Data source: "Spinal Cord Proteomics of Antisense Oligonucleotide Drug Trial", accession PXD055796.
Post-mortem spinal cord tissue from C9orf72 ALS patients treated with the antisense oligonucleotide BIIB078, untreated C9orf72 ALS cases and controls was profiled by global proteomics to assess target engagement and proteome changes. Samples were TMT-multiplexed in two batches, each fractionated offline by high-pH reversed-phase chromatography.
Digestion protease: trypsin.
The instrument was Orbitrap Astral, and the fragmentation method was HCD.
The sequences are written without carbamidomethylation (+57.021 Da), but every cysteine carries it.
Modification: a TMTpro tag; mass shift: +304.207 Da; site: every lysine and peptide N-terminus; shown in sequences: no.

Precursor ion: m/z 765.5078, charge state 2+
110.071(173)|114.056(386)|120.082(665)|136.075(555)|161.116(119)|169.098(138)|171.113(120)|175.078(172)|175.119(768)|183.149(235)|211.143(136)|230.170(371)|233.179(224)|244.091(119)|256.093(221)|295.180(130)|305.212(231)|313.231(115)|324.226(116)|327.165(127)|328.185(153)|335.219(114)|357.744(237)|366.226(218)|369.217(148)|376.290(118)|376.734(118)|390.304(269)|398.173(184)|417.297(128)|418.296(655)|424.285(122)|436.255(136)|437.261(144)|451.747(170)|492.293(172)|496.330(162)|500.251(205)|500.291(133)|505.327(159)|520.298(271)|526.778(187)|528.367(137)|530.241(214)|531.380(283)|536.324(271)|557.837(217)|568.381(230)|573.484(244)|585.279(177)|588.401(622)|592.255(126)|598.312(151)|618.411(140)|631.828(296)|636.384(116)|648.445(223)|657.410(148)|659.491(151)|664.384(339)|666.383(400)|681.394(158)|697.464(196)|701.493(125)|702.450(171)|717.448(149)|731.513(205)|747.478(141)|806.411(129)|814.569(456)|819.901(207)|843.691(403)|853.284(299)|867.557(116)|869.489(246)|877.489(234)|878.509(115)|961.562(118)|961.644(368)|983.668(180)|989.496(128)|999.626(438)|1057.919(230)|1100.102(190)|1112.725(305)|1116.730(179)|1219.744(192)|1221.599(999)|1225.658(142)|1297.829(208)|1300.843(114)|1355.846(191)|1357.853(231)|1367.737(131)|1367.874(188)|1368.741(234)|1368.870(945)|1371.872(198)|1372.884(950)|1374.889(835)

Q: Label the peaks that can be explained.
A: immonium F at 120.082; y(1) at 175.119; cleaved tag at 305.212; a(1) at 390.304; b(1) at 418.296; b(2) at 531.380; b(3) at 588.401; b(4) at 701.493; b(5) at 814.569; b(6) at 961.644; y(9) at 999.626; y(10) at 1112.725

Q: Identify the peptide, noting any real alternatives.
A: LLGLLFPLLAR 0.99

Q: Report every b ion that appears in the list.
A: b1, b2, b3, b4, b5 and b6.

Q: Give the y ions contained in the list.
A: y1, y9 and y10.

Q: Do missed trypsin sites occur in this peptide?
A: None.

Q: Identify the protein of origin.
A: Importin-4 (IPO4, Q8TEX9), residues 941 to 951.